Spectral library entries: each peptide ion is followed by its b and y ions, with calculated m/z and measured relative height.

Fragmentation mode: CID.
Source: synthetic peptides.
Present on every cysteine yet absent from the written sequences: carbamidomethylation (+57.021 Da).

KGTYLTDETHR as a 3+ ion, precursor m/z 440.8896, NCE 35
- 156.593(4%) <y(2)++>
- 175.119(9%) <y(1)+>
- 207.116(9%) <y(3)++>
- 271.638(11%) <y(4)++>
- 287.171(1%) <b(3)+>
- 312.178(18%) <y(2)+>
- 329.151(20%) <y(5)++>
- 332.687(4%) <b(6)++>
- 379.675(28%) <y(6)++>
- 413.226(33%) <y(3)+>
- 450.235(12%) <b(4)+>
- 505.245(2%) <b(9)++>
- 517.749(11%) <y(8)++>
- 542.268(24%) <y(4)+>
- 563.319(28%) <b(5)+>
- 568.273(9%) <y(9)++>
- 573.775(5%) <b(10)++>
- 596.783(100%) <y(10)++>
- 657.295(38%) <y(5)+>
- 664.366(9%) <b(6)+>
- 758.343(16%) <y(6)+>
- 779.393(15%) <b(7)+>
- 871.427(2%) <y(7)+>
- 908.436(4%) <b(8)+>

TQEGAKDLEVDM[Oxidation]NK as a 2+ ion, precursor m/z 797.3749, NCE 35
- 359.156(18%) <b(3)+>
- 408.191(55%) <y(3)+>
- 487.215(18%) <b(5)+>
- 523.218(45%) <y(4)+>
- 615.310(18%) <b(6)+>
- 618.300(27%) <y(11)++>
- 622.286(55%) <y(5)+>
- 682.822(73%) <y(12)++>
- 730.337(55%) <b(7)+>
- 751.329(36%) <y(6)+>
- 843.421(27%) <b(8)+>
- 864.413(55%) <y(7)+>
- 972.463(55%) <b(9)+>
- 979.440(91%) <y(8)+>
- 1071.532(64%) <b(10)+>
- 1107.535(55%) <y(9)+>
- 1178.572(9%) <y(10)+>
- 1186.559(100%) <b(11)+>
- 1235.594(64%) <y(11)+>
- 1333.594(18%) <b(12)+>
- 1364.636(36%) <y(12)+>

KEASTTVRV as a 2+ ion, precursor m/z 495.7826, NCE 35
- 258.145(5%) <b(2)+>
- 329.182(3%) <b(3)+>
- 359.193(3%) <b(7)++>
- 373.256(3%) <y(3)+>
- 416.214(5%) <b(4)+>
- 437.243(36%) <b(8)++>
- 474.303(15%) <y(4)+>
- 575.351(15%) <y(5)+>
- 618.309(2%) <b(6)+>
- 662.383(27%) <y(6)+>
- 717.378(3%) <b(7)+>
- 733.420(95%) <y(7)+>
- 862.463(100%) <y(8)+>
- 873.479(3%) <b(8)+>